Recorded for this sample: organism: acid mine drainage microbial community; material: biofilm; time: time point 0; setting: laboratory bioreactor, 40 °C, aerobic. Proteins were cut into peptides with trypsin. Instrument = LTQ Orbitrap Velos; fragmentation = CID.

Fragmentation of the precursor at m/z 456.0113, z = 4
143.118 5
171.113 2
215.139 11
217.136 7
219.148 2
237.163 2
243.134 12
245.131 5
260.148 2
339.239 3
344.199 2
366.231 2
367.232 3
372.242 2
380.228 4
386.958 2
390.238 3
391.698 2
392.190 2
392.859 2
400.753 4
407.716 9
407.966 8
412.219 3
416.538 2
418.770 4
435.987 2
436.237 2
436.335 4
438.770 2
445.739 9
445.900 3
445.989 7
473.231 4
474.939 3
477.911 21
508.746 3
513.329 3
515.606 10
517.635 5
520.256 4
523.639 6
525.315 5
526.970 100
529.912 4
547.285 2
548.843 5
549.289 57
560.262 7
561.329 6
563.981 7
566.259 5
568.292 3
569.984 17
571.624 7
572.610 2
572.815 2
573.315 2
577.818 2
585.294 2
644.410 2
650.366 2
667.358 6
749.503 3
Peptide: no peptide assigned
Neutral mass: 1820.016 Da